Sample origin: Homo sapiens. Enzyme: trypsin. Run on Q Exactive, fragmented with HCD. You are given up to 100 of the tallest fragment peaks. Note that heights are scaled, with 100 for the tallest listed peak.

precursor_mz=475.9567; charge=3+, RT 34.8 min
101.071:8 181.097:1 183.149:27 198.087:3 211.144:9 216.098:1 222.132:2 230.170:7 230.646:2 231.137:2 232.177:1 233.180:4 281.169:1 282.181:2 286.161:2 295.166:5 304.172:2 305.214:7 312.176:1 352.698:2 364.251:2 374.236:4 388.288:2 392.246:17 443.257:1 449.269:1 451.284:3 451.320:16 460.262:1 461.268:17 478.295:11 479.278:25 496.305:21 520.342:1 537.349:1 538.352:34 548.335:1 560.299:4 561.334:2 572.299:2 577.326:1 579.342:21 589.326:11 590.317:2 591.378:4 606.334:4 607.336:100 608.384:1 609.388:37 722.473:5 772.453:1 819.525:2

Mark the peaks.
y1 = 451.32, y2 = 538.35, y3 = 609.39, y4 = 722.47, y5 = 819.53, b1 = 392.25, b2 = 479.28, b3 = 607.34, y2-H2O = 520.34, y3-H2O = 591.38, b2-H2O = 461.27, b3-H2O = 589.33, a1 = 364.25, a2 = 451.28, a3 = 579.34, internal PL-CO = 183.15, internal SQ-H2O = 198.09, internal PL = 211.14, internal SQ = 216.10, internal PLA = 282.18, Q immonium = 101.07, tag ion = 305.21

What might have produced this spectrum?
[TMTpro]-SSQPLASK[TMTpro] 99%